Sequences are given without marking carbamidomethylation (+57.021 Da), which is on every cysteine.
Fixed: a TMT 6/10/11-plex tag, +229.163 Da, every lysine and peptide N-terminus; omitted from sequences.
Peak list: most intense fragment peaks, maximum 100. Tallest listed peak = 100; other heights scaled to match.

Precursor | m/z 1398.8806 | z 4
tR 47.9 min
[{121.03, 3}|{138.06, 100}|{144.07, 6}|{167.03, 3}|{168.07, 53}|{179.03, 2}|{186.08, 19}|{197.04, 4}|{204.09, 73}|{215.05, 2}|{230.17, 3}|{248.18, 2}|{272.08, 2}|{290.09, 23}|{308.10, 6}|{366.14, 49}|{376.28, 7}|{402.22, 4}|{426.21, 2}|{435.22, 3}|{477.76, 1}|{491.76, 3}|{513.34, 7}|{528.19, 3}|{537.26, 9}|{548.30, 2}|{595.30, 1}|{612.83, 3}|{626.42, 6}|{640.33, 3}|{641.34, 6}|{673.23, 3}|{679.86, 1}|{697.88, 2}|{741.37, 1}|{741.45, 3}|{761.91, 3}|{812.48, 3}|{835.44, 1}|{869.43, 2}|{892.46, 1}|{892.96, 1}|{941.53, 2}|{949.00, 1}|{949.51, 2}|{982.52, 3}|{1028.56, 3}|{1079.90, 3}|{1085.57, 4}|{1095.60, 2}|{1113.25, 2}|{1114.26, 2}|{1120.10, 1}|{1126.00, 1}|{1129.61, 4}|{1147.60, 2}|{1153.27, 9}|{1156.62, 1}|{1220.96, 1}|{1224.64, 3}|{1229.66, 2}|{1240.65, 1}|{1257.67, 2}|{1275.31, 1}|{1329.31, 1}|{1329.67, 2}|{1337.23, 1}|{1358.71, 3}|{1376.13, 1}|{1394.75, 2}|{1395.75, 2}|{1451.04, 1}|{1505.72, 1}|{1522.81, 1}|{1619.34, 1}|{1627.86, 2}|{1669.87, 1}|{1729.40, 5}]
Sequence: GDTHTQILEGLQFNLTQTSEADIHK with an N-glycan of about 2336 Da, composition not settled, taking the precursor as the M+2 isotope peak, 0.90
Measured neutral mass: 5591.493 Da
Fragment assignments: 138.06 ox HexNAc fragment, 144.07 ox HexNAc fragment, 168.07 ox HexNAc-2H2O, 186.08 ox HexNAc-H2O, 204.09 ox HexNAc, 230.17 intact tag, 290.09 ox NeuGc-H2O, 308.10 ox NeuGc, 366.14 ox HexHexNAc, 376.28 y1, 402.22 b2, 426.21 b6-H2O^2+, 435.22 b6^2+, 491.76 b7^2+, 513.34 y2, 528.19 ox Hex2HexNAc, 548.30 b8^2+, 612.83 b9^2+, 626.42 y3, 640.33 b4, 641.34 b10^2+, 679.86 y10^2+, 697.88 b11^2+, 741.37 b5, 741.45 y4, 761.91 b12^2+, 812.48 y5, 835.44 b13^2+, 869.43 b6, 892.46 b14^2+, 892.96 b14^2+ isotope, 941.53 y6, 949.00 b15^2+, 949.51 b15^2+ isotope, 982.52 b7, 1028.56 y7, 1085.57 Y0^3+, 1095.60 b8, 1129.61 y8, 1153.27 Y1^3+, 1220.96 Y2^3+, 1224.64 b9, 1240.65 y9-NH3, 1257.67 y9, 1358.71 y10, 1394.75 b11, 1395.75 b11 isotope, 1522.81 b12, 1627.86 Y0^2+, 1669.87 b13, 1729.40 Y1^2+

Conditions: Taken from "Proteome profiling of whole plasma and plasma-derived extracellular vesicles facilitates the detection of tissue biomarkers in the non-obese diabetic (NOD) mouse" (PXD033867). Taxon: Mus musculus. Plasma from pre-diabetic NOD mice (a type 1 diabetes model) was profiled as whole depleted plasma and as plasma-derived extracellular vesicle fractions. The aim was to test whether parallel analysis increases proteome depth and helps find tissue-enriched proteins. The sample: strain: NOD; fraction: HiRIEF fraction 02. Enzyme: trypsin. Instrument: Q Exactive HF; fragmentation: HCD.